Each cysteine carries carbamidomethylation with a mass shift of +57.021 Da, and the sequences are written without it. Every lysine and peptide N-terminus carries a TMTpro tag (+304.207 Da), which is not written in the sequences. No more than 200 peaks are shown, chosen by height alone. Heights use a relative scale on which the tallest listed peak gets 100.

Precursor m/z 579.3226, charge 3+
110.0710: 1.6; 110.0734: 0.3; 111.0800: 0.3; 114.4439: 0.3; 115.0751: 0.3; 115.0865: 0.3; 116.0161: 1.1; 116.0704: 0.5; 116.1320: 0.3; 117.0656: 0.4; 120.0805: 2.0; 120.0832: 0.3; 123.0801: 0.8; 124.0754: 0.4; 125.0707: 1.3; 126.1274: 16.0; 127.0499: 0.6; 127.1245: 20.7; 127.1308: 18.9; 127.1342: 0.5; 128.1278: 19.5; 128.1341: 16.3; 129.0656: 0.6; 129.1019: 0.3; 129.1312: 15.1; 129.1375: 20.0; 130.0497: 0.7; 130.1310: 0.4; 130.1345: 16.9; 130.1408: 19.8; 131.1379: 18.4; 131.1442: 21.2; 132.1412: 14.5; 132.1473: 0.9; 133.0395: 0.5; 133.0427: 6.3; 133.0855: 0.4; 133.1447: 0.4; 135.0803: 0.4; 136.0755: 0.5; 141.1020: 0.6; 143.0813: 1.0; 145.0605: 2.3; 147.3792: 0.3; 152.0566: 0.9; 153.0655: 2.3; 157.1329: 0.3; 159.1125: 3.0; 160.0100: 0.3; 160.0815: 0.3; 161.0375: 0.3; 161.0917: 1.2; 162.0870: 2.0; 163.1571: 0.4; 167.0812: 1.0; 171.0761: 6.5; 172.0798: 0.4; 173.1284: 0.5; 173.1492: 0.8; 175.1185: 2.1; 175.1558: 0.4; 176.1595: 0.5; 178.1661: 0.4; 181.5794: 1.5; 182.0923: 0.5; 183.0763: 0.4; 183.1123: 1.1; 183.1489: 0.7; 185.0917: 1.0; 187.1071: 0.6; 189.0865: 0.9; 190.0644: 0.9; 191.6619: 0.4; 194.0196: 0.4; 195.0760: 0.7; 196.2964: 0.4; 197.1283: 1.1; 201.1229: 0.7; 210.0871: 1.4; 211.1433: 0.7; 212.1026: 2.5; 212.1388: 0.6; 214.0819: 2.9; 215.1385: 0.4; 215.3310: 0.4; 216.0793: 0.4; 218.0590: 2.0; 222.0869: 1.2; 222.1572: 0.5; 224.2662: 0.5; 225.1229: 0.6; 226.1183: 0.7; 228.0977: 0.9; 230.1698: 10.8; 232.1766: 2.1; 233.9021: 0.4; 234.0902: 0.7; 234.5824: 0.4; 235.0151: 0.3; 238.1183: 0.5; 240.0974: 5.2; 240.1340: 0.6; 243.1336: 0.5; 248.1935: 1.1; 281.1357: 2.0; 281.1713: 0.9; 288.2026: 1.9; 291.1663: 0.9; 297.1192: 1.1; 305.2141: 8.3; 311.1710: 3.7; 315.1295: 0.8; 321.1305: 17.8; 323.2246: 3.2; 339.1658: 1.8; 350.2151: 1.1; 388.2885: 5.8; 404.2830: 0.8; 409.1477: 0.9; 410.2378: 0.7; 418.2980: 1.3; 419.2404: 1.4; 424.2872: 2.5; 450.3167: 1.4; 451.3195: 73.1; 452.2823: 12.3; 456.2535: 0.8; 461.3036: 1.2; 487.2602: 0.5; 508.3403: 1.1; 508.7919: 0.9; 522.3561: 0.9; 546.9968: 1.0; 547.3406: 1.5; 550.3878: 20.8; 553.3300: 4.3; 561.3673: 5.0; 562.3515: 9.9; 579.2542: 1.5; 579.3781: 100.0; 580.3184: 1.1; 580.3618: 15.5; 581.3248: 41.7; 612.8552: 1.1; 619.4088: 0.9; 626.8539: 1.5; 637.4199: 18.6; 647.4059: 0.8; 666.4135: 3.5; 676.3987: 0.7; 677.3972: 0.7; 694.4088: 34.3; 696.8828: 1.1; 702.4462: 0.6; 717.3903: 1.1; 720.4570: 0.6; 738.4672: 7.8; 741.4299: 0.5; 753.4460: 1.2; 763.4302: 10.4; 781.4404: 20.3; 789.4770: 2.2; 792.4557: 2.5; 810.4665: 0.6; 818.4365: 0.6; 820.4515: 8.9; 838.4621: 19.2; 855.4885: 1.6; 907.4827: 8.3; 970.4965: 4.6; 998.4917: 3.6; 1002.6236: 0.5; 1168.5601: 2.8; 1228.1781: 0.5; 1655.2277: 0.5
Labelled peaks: 451.3195: y1 +K; 550.3878: y2 +V; 637.4199: y3 +S; 738.4672: y4 +T; 452.2823: b1 +F; 581.3248: b2 +E; 694.4088: b3 +L; 781.4404: b4 +S; 838.4621: b5 +G; 998.4917: b6 +C; 619.4088: y3-H2O; 720.4570: y4-H2O; 676.3987: b3-H2O; 763.4302: b4-H2O; 820.4515: b5-H2O; 1168.5601: b8-H2O; 424.2872: a1; 553.3300: a2; 666.4135: a3; 753.4460: a4; 810.4665: a5; 970.4965: a6; 117.0656: int SG-CO; 127.0499: int SG-H2O; 145.0605: int SG; 159.1125: int SV-CO; 161.0917: int TS-CO; 171.0761: int TS-H2O; 173.1284: int LS-CO; 183.1123: int LS-H2O; 187.1071: int SV; 189.0865: int TS; 190.0644: int GC-CO; 201.1229: int LS; 215.1385: int EL-CO; 218.0590: int GC; 225.1229: int EL-H2O; 243.1336: int EL; 120.0805: immonium F; 133.0427: immonium C(cam); 305.2141: tag ion; 126.1274: tag reporter; 127.1245: tag reporter; 127.1308: tag reporter; 127.1342: tag reporter; 128.1278: tag reporter; 128.1341: tag reporter; 129.1312: tag reporter; 129.1375: tag reporter; 130.1310: tag reporter; 130.1345: tag reporter; 130.1408: tag reporter; 131.1379: tag reporter; 131.1442: tag reporter; 132.1412: tag reporter; 132.1473: tag reporter; 133.1447: tag reporter; 172.0798: int TS-H2O 13C
Possible peptides:
1. FELSGCTSVK (near certain)
Mods: only the fixed ones
Chemical formula: C64[13C]14H128N14[15N]4O23S
Explained intensity: 66%
Cleavages seen: 9 of 9
Neutral mass: 1734.946 Da
Residues whose order the peaks leave open: none

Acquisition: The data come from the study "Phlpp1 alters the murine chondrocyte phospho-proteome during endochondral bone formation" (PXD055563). This sample is of Mus musculus origin. Experimental condition: material: chondrocytes; extract: phosphopeptide enriched (Fe-NTA); fraction: 11. Proteolysis was carried out with trypsin. MS used: Orbitrap Fusion Lumos.